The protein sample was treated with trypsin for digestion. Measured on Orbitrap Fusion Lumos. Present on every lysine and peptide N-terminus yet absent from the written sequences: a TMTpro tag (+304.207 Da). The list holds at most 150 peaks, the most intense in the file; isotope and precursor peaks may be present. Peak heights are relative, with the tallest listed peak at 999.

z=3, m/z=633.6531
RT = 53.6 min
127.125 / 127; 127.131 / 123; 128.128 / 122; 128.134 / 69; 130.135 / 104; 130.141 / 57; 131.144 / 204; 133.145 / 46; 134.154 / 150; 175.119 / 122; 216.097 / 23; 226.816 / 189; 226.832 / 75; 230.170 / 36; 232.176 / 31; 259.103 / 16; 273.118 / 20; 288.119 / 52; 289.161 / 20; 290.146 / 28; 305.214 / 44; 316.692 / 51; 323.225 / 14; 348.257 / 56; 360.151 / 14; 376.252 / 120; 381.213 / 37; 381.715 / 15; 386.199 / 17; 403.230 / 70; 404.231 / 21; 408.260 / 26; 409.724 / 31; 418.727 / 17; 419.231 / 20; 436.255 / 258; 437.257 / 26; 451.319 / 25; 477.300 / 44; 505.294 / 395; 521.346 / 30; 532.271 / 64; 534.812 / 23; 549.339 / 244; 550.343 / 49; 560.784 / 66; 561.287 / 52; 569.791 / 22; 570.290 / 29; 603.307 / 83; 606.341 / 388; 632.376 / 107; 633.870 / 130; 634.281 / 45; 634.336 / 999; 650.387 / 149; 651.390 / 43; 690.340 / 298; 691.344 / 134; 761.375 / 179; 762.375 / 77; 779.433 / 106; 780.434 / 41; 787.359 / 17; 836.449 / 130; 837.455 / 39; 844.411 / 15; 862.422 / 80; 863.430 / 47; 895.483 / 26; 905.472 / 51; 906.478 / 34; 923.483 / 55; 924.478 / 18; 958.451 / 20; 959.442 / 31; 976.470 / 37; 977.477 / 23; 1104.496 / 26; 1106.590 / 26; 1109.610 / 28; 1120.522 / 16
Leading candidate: MITEGSNTASAEIDR
Estimated confidence: 99%
Mods: only the fixed ones; Chemical formula: C71[13C]7H132N20[15N]2O30S; Calculated monoisotopic mass: 1897.9376 Da; Precursor mass error: -0.1 ppm; Intensity explained: 55%; Backbone bonds with an ion: 14 of 14; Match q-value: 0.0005; Measured neutral mass: 1897.937 Da
Labelled peaks: 127.13 (tag reporter), 127.13 (tag reporter), 128.13 (tag reporter), 128.13 (tag reporter), 130.14 (tag reporter), 130.14 (tag reporter), 131.14 (tag reporter), 133.15 (tag reporter), 134.15 (tag reporter), 175.12 (y1+), 216.10 (internal NT), 259.10 (internal GSN), 273.12 (y2-NH3+), 288.12 (internal TEG), 290.15 (y2+), 305.21 (tag ion), 360.15 (internal GSNT), 386.20 (y3-NH3+), 403.23 (y3+), 404.23 (y3+ iso1), 408.26 (a1+), 436.26 (b1+), 437.26 (b1+ iso1), 521.35 (a2+), 532.27 (y4+), 549.34 (b2+), 550.34 (b2+ iso1), 603.31 (y5+), 650.39 (b3+), 651.39 (b3+ iso1), 690.34 (y6+), 691.34 (y6+ iso1), 761.38 (y7+), 762.38 (y7+ iso1), 779.43 (b4+), 780.43 (b4+ iso1), 836.45 (b5+), 837.46 (b5+ iso1), 844.41 (y8-H2O+), 862.42 (y8+), 863.43 (y8+ iso1), 895.48 (a6+), 905.47 (b6-H2O+), 906.48 (b6-H2O+ iso1), 923.48 (b6+), 924.48 (b6+ iso1), 958.45 (y9-H2O+), 959.44 (y9-NH3+), 976.47 (y9+), 977.48 (y9+ iso1), 1120.52 (y11+)